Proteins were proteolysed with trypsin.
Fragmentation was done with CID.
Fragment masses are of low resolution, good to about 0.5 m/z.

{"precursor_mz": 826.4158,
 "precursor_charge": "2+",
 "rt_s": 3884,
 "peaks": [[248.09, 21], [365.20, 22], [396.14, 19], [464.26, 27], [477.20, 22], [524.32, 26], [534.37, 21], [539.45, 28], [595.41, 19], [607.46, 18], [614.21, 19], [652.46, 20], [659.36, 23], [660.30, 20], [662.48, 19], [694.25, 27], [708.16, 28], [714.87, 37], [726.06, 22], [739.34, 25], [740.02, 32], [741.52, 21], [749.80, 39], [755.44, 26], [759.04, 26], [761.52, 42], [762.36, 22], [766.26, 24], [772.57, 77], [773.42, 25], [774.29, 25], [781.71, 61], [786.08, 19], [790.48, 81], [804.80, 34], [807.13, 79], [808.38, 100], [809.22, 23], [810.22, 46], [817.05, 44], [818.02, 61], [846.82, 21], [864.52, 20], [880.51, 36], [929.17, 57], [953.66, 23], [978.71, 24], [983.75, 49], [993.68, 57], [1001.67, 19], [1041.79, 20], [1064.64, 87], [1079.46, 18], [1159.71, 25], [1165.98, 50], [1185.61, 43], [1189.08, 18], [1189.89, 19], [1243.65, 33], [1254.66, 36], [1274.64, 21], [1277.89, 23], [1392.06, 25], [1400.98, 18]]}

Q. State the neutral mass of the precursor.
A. 1650.817 Da, calculated as (m/z − 1.00728) × 2.

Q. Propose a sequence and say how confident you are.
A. NM(+15.99)INVALNNGTLQHP (prob. 99%)

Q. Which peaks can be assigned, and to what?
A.
y5: 595.41
y6: 652.46
b6: 659.36
b7-NH3: 755.44
y7: 766.26
b7: 772.57
b7 M+1: 773.42
precursor-H2O++: 817.05
y8: 880.51
y9: 993.68
y10: 1064.64
y12: 1277.89